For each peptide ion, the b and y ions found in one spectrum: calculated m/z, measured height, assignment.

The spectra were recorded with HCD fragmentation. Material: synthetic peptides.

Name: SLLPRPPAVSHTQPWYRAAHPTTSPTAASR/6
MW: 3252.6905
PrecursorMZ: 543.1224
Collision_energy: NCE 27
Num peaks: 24
167.098 19 y3 2+
175.119 50 y1
201.123 999 b2
202.616 28 y4 2+
262.151 88 y2
301.666 529 y6 2+
314.207 154 b3
333.188 288 y3
345.182 69 y7 2+
404.225 461 y4
494.757 482 y10 2+
505.273 305 y5
563.286 40 y11 2+
598.805 45 y12 2+
602.326 682 y6
623.983 55 y17 3+
666.670 36 y18 3+
689.358 519 y7
700.352 83 y19 3+
746.038 78 y20 3+
756.071 77 b20 3+
775.049 112 y21 3+
790.405 290 y8
891.453 44 y9

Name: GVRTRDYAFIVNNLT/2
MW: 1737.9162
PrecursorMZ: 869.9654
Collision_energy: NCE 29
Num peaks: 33
120.066 7 y1
233.150 40 y2
313.198 86 b3
347.193 19 y3
414.246 32 b4
424.722 15 b7 2+
460.241 34 b8 2+
461.235 47 y4
533.775 176 b9 2+
560.304 45 y5
570.347 67 b5
590.317 272 b10 2+
639.851 261 b11 2+
663.346 12 y11 2+
673.388 19 y6
685.374 471 b6
696.873 336 b12 2+
753.894 999 b13 2+
791.920 21 y13 2+
810.436 584 b14 2+
820.456 19 y7
841.455 21 y14 2+
848.437 187 b7
891.493 9 y8
919.474 28 b8
1054.557 67 y9
1066.543 23 b9
1179.627 22 b10
1278.695 37 b11
1325.685 10 y11
1392.738 12 b12
1426.733 40 y12
1506.781 10 b13

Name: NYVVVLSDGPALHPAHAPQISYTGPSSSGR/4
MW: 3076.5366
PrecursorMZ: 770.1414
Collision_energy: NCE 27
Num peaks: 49
175.119 38 y1
278.114 742 b2
295.648 51 y6 2+
324.159 20 y7 2+
377.182 999 b3
476.250 331 b4
493.237 26 y5
575.319 118 b5
590.289 189 y6
647.311 293 y7
668.828 343 y13 2+
683.362 78 b13 2+
688.403 56 b6
704.347 107 y14 2+
711.027 21 y21 3+
730.035 201 y22 3+
748.358 304 y8
768.377 75 y23 3+
772.876 32 y15 2+
797.388 363 y24 3+
808.395 50 y16 2+
835.082 597 y25 3+
856.921 273 y17 2+
862.443 109 b25 3+
868.105 527 y26 3+
890.462 44 b8
901.128 653 y27 3+
911.422 157 y9
919.981 53 b18 2+
920.464 35 b27 3+
925.451 161 y18 2+
934.151 307 y28 3+
947.483 76 b9
949.475 21 b28 3+
968.482 40 b29 3+
981.993 63 y19 2+
998.454 265 y10
1066.038 125 y21 2+
1094.548 262 y22 2+
1111.538 103 y11
1152.062 117 y23 2+
1195.578 290 y24 2+
1252.120 169 y25 2+
1301.654 70 y26 2+
1336.649 124 y13
1336.677 124 b26 2+
1365.716 26 b13
1407.686 21 y14
1712.835 24 y17

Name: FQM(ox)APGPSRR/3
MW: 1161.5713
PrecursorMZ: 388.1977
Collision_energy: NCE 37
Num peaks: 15
175.119 335 y1
258.156 69 y4 2+
276.134 72 b2
286.667 99 y5 2+
331.220 16 y2
335.193 999 y6 2+
370.712 394 y7 2+
418.252 13 y3
423.170 9 b3
444.229 61 y8 2+
508.259 16 y9 2+
515.305 47 y4
572.326 103 y5
669.379 150 y6
740.416 26 y7

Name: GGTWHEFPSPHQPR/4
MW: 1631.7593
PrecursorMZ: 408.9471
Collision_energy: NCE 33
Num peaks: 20
115.050 185 b2
175.119 461 y1
216.098 57 b3
269.148 298 y4 2+
272.172 529 y2
273.480 85 y7 3+
317.675 999 y5 2+
361.191 166 y6 2+
400.230 609 y3
409.717 768 y7 2+
411.204 480 y10 3+
473.230 251 y11 3+
483.251 268 y8 2+
506.913 52 y12 3+
537.289 458 y4
616.302 261 y10 2+
634.342 698 y5
721.374 284 y6
818.427 264 y7
965.495 98 y8

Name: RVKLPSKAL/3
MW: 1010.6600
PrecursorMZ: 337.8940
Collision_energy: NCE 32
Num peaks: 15
132.102 76 y1
192.640 13 b3 2+
203.139 31 y2
249.182 399 b4 2+
256.177 271 b2
258.163 214 y5 2+
297.708 26 b5 2+
331.234 186 y3
384.272 999 b3
405.271 36 b7 2+
418.266 217 y4
440.790 14 b8 2+
515.319 291 y5
628.403 13 y6
681.441 25 b6

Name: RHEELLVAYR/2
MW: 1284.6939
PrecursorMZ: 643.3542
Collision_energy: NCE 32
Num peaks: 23
175.119 999 y1
294.167 118 b2
333.172 86 b5 2+
338.182 62 y2
389.714 242 b6 2+
409.219 110 y3
423.210 195 b3
439.248 185 b7 2+
474.767 94 b8 2+
508.288 103 y4
552.253 243 b4
556.298 37 b9 2+
565.304 500 y9 2+
621.372 137 y5
665.337 227 b5
734.456 316 y6
778.421 405 b6
863.499 391 y7
877.489 382 b7
948.526 472 b8
992.541 443 y8
1111.589 333 b9
1129.600 834 y9

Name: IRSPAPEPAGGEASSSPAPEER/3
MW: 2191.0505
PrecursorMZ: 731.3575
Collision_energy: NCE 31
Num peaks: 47
175.119 65 y1
265.632 51 y4 2+
270.192 37 b2
304.162 88 y2
311.687 36 b6 2+
349.677 188 y6 2+
357.224 38 b3
376.208 28 b7 2+
393.193 54 y7 2+
424.735 64 b8 2+
433.204 7 y3
460.253 51 b9 2+
488.764 33 b10 2+
517.275 90 b11 2+
525.314 302 b5
530.257 282 y4
581.796 171 b12 2+
601.294 74 y5
617.315 160 b13 2+
622.367 20 b6
637.286 16 y13 2+
660.831 99 b14 2+
698.347 999 y6
704.347 48 b15 2+
721.331 194 y15 2+
747.863 58 b16 2+
751.410 661 b7
785.379 335 y7
831.908 13 b18 2+
834.379 29 y17 2+
848.462 10 b8
872.411 320 y8
919.500 159 b9
959.443 423 y9
976.521 84 b10
1030.480 220 y10
1033.542 80 b11
1159.523 34 y11
1162.585 117 b12
1216.544 36 y12
1233.622 51 b13
1273.566 87 y13
1320.654 23 b14
1344.603 34 y14
1407.686 16 b15
1441.655 23 y15
1494.718 46 b16

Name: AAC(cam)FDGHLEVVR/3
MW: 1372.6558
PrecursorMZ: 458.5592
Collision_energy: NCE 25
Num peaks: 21
143.081 169 b2
175.119 36 y1
274.187 19 y2
303.112 68 b3
308.195 9 y5 2+
373.256 41 y3
376.724 36 y6 2+
380.148 6 b7 2+
405.235 108 y7 2+
462.749 211 y8 2+
502.298 80 y4
536.283 575 y9 2+
565.208 2 b5
615.382 111 y5
616.298 999 y10 2+
651.817 199 y11 2+
752.441 22 y6
759.288 3 b7
809.463 43 y7
924.490 66 y8
1071.558 13 y9

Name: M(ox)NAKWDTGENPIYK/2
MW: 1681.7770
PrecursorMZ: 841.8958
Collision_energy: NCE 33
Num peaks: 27
147.113 270 y1
262.086 850 b2
310.176 999 y2
333.123 721 b3
423.260 76 y3
461.218 105 b4
520.313 715 y4
525.221 142 b9 2+
582.243 430 b10 2+
630.769 165 b11 2+
634.356 245 y5
647.297 143 b5
675.838 95 y11 2+
711.357 82 y12 2+
762.324 174 b6
763.398 26 y6
768.378 31 y13 2+
820.420 211 y7
863.372 73 b7
921.468 377 y8
1036.495 548 y9
1049.436 174 b9
1163.479 487 b10
1222.574 721 y10
1350.669 165 y11
1373.615 31 b12
1421.706 28 y12

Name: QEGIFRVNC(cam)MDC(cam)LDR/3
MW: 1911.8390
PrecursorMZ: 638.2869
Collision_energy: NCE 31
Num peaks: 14
175.119 333 y1
258.108 35 b2
290.146 32 y2
403.230 36 y3
563.261 300 y4
669.789 92 y10 2+
678.288 378 y5
743.323 670 y11 2+
799.865 85 y12 2+
809.328 111 y6
828.376 999 y13 2+
892.897 187 y14 2+
969.359 118 y7
1083.402 47 y8

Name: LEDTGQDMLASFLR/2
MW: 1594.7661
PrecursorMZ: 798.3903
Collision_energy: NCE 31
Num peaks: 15
175.119 732 y1
243.134 682 b2
288.203 116 y2
358.161 420 b3
435.271 245 y3
459.209 284 b4
522.303 634 y4
593.341 903 y5
706.425 507 y6
837.465 554 y7
952.492 999 y8
1080.551 445 y9
1137.572 753 y10
1238.620 623 y11
1353.647 762 y12

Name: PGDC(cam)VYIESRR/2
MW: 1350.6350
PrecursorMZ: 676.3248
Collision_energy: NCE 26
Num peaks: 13
175.119 252 y1
270.108 24 b3
418.252 130 y3
430.139 37 b4
529.208 35 b5
541.774 999 y8 2+
547.295 29 y4
599.288 127 y9 2+
627.798 39 y10 2+
692.271 37 b6
823.442 36 y6
934.398 43 b8
1177.531 125 b10

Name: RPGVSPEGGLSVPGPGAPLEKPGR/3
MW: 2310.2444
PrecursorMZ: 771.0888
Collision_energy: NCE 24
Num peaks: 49
175.119 7 y1
254.161 3 b2
329.193 41 y3
398.737 52 y7 2+
410.251 7 b4
419.214 15 b9 2+
434.256 6 y8 2+
457.288 23 y4
475.756 57 b10 2+
497.283 7 b5
511.293 94 y10 2+
519.272 115 b11 2+
539.804 23 y11 2+
568.807 62 b12 2+
586.331 6 y5
588.330 999 y12 2+
617.333 13 b13 2+
637.864 35 y13 2+
645.844 11 b14 2+
681.380 10 y14 2+
694.370 3 b15 2+
699.415 5 y6
722.881 10 b16 2+
723.378 27 b7
758.399 34 b17 2+
766.433 6 y16 2+
780.400 6 b8
794.944 7 y17 2+
796.468 134 y7
806.926 3 b18 2+
837.421 31 b9
867.505 8 y8
907.992 2 y19 2+
924.526 9 y9
927.989 8 b20 2+
950.505 24 b10
951.508 10 y20 2+
992.037 8 b21 2+
1021.579 36 y10
1037.537 59 b11
1078.079 6 y23 2+
1078.600 44 y11
1136.606 362 b12
1175.653 326 y12
1274.722 2 y13
1290.680 22 b14
1361.754 3 y14
1444.754 2 b16
1515.791 14 b17